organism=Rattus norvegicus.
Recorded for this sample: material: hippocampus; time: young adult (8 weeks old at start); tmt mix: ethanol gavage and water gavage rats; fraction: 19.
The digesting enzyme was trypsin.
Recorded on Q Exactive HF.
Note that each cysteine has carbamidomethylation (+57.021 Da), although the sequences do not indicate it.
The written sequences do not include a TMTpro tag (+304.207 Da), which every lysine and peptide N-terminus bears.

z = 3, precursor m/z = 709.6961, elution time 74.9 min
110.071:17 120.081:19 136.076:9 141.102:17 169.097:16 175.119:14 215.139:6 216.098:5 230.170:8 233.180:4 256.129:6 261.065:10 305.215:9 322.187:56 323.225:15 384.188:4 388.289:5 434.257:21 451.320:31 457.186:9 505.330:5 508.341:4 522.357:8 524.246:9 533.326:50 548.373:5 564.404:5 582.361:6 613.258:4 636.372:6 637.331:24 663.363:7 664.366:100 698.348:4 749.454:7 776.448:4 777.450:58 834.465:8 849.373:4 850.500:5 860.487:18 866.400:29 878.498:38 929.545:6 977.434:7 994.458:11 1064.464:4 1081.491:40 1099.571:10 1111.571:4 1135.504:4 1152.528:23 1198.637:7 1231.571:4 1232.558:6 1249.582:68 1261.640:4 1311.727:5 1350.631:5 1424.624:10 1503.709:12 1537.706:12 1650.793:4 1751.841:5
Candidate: EVMLTPASQNDLSDFR
P(correct): 99%
Elemental formula: C85[13C]7H148N22[15N]2O31S; Intensity explained: 75%; Bonds covered: 13 of 15; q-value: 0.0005; Order not fixed by the main ion series: N10-D11, S13-D14
Fragment assignments:
mz,ion
664.366,b3
1249.582,y11
777.450,b4
322.187,y2
533.326,b2
1081.491,y9
878.498,b5
866.400,y7
637.331,y5
1152.528,y10
434.257,b1
120.081,immonium F
860.487,b5-H2O
141.102,internal-PA-CO
169.097,internal-PA
175.119,y1
994.458,y8
305.215,cleaved tag
524.246,y4
977.434,y8-NH3
749.454,a4
1232.558,y11-NH3
256.129,internal-PAS
636.372,a3
215.139,internal-LT
850.500,a5
505.330,a2
216.098,internal-SQ
1350.631,y12
1231.571,y11-H2O
849.373,y7-NH3
1135.504,y10-NH3
1064.464,y9-NH3
613.258,internal-PASQND
384.188,internal-PASQ